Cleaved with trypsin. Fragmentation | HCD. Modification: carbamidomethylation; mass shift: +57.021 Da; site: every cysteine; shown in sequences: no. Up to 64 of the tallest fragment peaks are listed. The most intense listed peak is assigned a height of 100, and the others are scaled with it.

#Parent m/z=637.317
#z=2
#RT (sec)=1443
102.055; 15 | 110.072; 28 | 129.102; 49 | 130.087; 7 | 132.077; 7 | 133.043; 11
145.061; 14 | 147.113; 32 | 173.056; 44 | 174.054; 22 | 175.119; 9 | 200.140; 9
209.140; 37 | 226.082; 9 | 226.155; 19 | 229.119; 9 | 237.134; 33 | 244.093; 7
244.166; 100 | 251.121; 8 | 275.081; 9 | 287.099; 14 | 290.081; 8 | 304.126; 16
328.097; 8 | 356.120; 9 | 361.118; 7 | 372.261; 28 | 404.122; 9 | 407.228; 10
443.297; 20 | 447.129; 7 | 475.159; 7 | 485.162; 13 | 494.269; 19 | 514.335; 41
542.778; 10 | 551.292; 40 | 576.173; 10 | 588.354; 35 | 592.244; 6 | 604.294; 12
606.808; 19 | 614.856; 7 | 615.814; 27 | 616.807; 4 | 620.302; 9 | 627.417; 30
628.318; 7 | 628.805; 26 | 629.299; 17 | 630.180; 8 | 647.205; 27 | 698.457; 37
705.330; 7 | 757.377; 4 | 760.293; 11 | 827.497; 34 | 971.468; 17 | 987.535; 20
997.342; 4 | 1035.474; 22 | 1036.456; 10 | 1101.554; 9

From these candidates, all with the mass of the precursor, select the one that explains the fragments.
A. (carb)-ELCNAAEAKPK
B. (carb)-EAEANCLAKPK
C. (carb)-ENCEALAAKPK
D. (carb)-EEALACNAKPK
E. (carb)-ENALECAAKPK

C fits best. The b and y ions that match come to 7 for A, 8 for B, 17 for C, 7 for D and 12 for E.

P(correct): 99%
Marked peaks:
147.113: y1
244.166: y2
372.261: y3
443.297: y4
514.335: y5
627.417: y6
698.457: y7
827.497: y8
987.535: y9
494.269: y9++
551.292: y10++
173.056: b1
287.099: b2
447.129: b3
576.173: b4
647.205: b5
760.293: b6
129.102: y1-H2O
130.087: y1-NH3
226.155: y2-H2O
542.778: y10-NH3++
630.180: b5-NH3
145.061: a1
628.805: parent-NH3++
200.140: int. AK
275.081: int. NC
290.081: int. CE
361.118: int. CEA
404.122: int. NCE
475.159: int. NCEA
102.055: immonium E
133.043: immonium C(cam)